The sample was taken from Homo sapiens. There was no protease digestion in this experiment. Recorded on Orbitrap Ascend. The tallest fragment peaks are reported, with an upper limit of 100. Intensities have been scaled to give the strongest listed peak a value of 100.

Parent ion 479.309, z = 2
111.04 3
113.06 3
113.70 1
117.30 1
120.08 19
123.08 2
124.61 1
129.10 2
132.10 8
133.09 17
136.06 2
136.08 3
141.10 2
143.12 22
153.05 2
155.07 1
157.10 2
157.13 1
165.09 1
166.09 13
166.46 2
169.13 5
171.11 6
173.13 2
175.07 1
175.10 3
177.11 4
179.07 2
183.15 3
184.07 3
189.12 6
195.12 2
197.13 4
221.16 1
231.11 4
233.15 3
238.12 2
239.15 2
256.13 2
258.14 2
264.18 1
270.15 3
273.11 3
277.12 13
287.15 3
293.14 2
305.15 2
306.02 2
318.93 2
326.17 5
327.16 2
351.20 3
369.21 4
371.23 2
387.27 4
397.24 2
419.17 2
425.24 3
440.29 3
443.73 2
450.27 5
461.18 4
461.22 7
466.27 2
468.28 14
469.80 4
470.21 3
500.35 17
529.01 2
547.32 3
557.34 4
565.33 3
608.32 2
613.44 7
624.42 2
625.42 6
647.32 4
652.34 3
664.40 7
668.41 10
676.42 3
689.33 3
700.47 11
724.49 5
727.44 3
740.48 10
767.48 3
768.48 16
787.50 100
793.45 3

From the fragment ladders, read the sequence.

The precursor m/z of 479.309 at charge 2+ translates to a neutral mass of 956.603 Da.

The y series is read from the C-terminus and starts from water plus a proton (19.018):
y1 132.10: +113.08 = L/I
y3 387.27: +255.17 = possibly R + V
y4 500.35: +113.08 = L/I
y5 613.44: +113.09 = L/I
y6 700.47: +87.03 = S
y7 787.50: +87.03 = S
Subtract the last y ion from the whole peptide (MH+): 170.11 = possibly A + V, or G + L/I

b ladder (N-terminus first), start = proton (1.007):
b2 171.11: +170.10 = possibly A + V, or G + L/I
b3 258.14: +87.03 = S
b? 727.44: +469.30 = a gap that this step does not resolve
Between the last b ion and the whole peptide (MH+ - H2O): 212.16 = possibly L/I + V

Given the precursor mass, the b ion at 727.44 and the y ion at 387.27 break bonds that are 156.09 apart: R
Given the precursor mass, the b ion at 727.44 and the y ion at 132.10 break bonds that are 99.08 apart: V

What the steps support is [gap 170.10]SSLLRVL; they leave the rest open. I and L are not distinguished.

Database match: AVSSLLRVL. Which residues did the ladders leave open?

170.10 = AV (calculated 170.106)
Total: 956.602 Da calculated, 956.603 Da from the precursor.

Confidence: 0.99
Peak labels:
132.10  y1
143.12  a2
171.11  b2
258.14  b3
327.16  b4-H2O
387.27  y3
500.35  y4
613.44  y5
700.47  y6
727.44  b7
787.50  y7